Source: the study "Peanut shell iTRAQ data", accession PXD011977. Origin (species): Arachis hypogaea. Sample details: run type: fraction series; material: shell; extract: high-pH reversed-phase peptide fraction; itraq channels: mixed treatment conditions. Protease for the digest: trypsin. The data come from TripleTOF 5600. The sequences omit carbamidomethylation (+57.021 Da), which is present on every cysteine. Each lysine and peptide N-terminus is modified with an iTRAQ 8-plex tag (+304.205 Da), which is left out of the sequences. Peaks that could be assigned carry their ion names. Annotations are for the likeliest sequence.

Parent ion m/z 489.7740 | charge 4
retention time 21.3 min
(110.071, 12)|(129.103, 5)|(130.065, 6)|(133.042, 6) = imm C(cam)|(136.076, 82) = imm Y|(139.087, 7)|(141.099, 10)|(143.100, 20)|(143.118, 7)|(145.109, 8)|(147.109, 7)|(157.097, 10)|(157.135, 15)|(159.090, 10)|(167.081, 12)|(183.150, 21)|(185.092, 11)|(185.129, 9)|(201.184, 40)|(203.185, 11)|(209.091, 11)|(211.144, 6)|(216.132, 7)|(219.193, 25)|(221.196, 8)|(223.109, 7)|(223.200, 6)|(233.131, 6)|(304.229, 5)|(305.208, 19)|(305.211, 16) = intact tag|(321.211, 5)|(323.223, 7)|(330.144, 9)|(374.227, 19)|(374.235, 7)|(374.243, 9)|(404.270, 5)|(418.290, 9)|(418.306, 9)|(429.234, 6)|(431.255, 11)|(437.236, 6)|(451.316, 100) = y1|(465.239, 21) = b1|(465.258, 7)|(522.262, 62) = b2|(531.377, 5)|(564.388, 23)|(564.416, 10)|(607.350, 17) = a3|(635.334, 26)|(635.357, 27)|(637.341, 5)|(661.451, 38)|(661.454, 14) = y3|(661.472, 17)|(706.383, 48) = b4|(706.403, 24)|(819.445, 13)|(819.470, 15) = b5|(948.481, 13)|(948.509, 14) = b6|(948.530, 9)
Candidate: CGIAIEPSYPIK - 0.99
Modifications: only the fixed ones; Chemical formula: C75[13C]14H146N20[15N]2O24S; Theoretical neutral mass: 1955.1011 Da; Precursor mass error: -17.5 ppm; Explained intensity: 38%; Bond coverage: 7 of 11; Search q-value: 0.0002; Neutral mass: 1955.067 Da; Order not fixed by the main ion series: I3-A4, P7-Y9, P10-I11